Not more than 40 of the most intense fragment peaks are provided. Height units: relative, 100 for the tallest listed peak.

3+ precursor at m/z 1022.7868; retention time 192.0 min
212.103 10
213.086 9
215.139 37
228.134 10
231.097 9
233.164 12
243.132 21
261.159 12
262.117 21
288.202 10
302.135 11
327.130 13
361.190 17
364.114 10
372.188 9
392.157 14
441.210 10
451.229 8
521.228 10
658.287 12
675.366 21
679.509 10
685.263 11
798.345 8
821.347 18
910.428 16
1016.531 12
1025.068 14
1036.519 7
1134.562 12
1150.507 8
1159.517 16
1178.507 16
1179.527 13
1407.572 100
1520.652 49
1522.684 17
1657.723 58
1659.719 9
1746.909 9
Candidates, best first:
1. ELFNVFPDNWFHLGGDEVEYHC(+57.02)WR | 90%
Monoisotopic mass: 3065.3555 Da
Bonds covered: 8 of 23
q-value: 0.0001
Measured neutral mass: 3065.339 Da
Order taken from the database: E1-L2, F3-F11, G14-D16, E17-E19, C22-R24
Peak identities: int(PD) 213.086 | a2 215.139 | int(LGG) 228.134 | int(LF-CO) 233.164 | b2 243.132 | int(LF) 261.159 | int(FN) 262.117 | int(PDN) 327.130 | b3-H2O 372.188 | y3 521.228 | y4 658.287 | y5 821.347 | y8 1178.507 | y11 1407.572 | y12 1520.652 | y13 1657.723

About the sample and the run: The sample material stems from Schistosoma mansoni. The sample: material: male head; time: adult, 45 days after mouse infection; sex: male. Peptides were produced with trypsin as the protease.